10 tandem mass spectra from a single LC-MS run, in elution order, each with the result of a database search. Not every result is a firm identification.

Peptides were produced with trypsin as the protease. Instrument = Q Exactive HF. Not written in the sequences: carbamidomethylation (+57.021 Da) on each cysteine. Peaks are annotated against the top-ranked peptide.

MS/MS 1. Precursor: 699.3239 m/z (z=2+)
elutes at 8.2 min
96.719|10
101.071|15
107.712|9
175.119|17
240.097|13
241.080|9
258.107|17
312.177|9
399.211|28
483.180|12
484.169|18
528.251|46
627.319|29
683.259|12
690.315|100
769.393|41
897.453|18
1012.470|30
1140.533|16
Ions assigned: nothing assigned
Candidate peptides: no peptide assigned

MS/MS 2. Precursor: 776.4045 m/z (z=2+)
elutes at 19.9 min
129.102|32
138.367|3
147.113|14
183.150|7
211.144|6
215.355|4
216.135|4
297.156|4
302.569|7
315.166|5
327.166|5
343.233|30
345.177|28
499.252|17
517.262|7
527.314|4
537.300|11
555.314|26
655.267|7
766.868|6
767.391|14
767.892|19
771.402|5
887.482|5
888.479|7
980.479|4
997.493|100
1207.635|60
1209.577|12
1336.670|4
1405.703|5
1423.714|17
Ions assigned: [(129.10, "y1-H2O"), (147.11, "y1"), (183.15, "PI-CO internal"), (211.14, "PI internal"), (216.14, "b2"), (327.17, "b3-H2O"), (343.23, "y3"), (345.18, "b3"), (499.25, "y9^2+"), (537.30, "b5-H2O"), (555.31, "b5"), (655.27, "PAENNE internal"), (767.39, "prec-H2O^2+"), (767.89, "prec-NH3^2+"), (980.48, "y9-NH3"), (997.49, "y9"), (1207.64, "y11"), (1209.58, "b11"), (1336.67, "y12"), (1405.70, "b13"), (1423.71, "y13")]
Candidate peptides:
1. KSQ(+0.98)PIPAENNEPVK	probable

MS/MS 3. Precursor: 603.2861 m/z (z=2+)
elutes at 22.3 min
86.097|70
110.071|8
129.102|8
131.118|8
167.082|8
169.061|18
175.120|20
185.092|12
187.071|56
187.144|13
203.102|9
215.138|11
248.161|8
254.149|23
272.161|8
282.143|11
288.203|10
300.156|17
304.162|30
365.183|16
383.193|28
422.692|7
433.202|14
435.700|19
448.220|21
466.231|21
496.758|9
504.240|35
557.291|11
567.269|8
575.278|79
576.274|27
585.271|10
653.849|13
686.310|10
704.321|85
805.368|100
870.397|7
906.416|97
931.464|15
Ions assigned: nothing assigned
Candidate peptides: no peptide assigned

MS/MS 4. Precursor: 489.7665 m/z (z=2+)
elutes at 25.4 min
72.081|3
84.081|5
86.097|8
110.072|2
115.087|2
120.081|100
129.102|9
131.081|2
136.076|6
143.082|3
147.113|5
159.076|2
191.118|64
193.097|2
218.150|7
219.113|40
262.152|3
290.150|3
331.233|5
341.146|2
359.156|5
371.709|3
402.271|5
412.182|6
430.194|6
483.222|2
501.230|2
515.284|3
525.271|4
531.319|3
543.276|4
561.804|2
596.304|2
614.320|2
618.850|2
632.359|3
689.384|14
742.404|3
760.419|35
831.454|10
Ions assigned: nothing assigned
Candidate peptides: unassigned

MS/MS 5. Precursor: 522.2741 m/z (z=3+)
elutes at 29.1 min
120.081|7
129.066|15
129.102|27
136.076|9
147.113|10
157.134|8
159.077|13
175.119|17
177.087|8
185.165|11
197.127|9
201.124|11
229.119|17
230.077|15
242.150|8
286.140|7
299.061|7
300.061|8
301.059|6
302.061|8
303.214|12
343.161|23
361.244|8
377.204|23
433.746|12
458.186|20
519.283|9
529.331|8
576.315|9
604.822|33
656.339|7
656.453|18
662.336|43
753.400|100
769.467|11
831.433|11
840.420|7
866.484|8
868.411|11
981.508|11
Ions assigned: nothing assigned
Candidate peptides: no confident match

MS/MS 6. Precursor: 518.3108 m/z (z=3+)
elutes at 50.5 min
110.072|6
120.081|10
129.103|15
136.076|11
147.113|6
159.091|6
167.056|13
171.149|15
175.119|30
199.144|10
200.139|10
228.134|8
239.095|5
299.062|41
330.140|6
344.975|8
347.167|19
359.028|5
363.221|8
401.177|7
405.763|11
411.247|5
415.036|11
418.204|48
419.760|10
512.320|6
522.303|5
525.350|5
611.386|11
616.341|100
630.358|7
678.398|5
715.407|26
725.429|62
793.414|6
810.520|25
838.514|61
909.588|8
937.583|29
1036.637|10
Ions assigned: nothing assigned
Candidate peptides: not identified

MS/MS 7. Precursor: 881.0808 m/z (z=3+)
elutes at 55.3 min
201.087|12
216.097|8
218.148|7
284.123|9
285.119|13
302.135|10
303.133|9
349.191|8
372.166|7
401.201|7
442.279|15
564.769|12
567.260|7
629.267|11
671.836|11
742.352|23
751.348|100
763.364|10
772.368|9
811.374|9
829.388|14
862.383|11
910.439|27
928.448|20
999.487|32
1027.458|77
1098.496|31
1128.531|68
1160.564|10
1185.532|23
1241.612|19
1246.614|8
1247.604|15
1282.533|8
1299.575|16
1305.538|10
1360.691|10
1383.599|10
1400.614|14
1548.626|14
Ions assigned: [(201.09, "AE internal"), (216.10, "TN internal"), (218.15, "y2"), (349.19, "y3"), (372.17, "b3"), (564.77, "b10^2+"), (629.27, "b5"), (671.84, "b12^2+"), (742.35, "b6"), (751.35, "y7"), (763.36, "b14-H2O^2+"), (772.37, "b14^2+"), (811.37, "b7-H2O"), (829.39, "b7"), (862.38, "y8-H2O"), (910.44, "b8-H2O"), (928.45, "b8"), (999.49, "b9"), (1027.46, "y9"), (1098.50, "y10"), (1128.53, "b10"), (1185.53, "y11"), (1241.61, "b11"), (1282.53, "y12-NH3"), (1299.58, "y12"), (1383.60, "y13-NH3"), (1400.61, "y13")]
Candidate peptides:
1. AFH(+15.99)EQLSVAEITNSAFEPASM(+15.99)MAK	possible
2. AFH(+15.99)EQLSVAEITNSAFEP(+15.99)ASMMAK	unlikely
Too few site-determining ions to place the modification firmly.

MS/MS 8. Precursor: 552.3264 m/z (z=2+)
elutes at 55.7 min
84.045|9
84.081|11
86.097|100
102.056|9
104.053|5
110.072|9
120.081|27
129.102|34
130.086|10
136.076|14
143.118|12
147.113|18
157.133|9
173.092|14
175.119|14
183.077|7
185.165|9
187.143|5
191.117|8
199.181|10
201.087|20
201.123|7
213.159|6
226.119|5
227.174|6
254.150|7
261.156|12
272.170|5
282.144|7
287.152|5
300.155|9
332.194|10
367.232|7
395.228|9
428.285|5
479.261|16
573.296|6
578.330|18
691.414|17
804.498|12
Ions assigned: nothing assigned
Candidate peptides: no peptide assigned

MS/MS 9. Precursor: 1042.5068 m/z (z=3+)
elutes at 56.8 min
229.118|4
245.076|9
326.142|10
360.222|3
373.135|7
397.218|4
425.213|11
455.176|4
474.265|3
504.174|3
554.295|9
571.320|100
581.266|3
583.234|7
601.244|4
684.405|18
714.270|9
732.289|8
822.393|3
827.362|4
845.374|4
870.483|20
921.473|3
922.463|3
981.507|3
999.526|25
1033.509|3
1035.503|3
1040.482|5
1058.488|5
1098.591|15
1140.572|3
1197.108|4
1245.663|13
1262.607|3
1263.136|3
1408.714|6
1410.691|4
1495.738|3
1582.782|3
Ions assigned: [(229.12, "b2"), (245.08, "DE internal"), (360.22, "y3"), (373.14, "DEQ internal"), (425.21, "PNNV internal"), (455.18, "b4-H2O"), (474.27, "y4"), (504.17, "DEQM internal"), (554.30, "y5-NH3"), (571.32, "y5"), (583.23, "b5-H2O"), (601.24, "b5"), (684.41, "y6"), (714.27, "b6-H2O"), (732.29, "b6"), (827.36, "b7-H2O"), (845.37, "b7"), (870.48, "y7"), (981.51, "y8-H2O"), (999.53, "y8"), (1040.48, "b9-H2O"), (1058.49, "b9"), (1098.59, "y9"), (1140.57, "y19^2+"), (1197.11, "y20^2+"), (1245.66, "y10"), (1408.71, "y11"), (1410.69, "b12-H2O"), (1495.74, "y12"), (1582.78, "y13")]
Candidate peptides:
1. EVDEQMINVQNKNSSYFVEWIPNNVK selected as M+1	possible
2. EVDEQMLNVQNKNSSYFVEWIPNNVK selected as M+1	possible
The I/L forms fit the peaks equally well.

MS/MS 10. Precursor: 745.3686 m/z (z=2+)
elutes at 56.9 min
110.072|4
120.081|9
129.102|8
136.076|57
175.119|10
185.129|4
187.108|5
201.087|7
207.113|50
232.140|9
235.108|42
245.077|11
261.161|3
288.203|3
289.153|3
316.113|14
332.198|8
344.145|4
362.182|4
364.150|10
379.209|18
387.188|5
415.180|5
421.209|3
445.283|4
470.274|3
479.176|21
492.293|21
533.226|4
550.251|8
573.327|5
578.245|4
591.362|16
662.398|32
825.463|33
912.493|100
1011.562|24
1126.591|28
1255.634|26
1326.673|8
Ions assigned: nothing assigned
Candidate peptides: unknown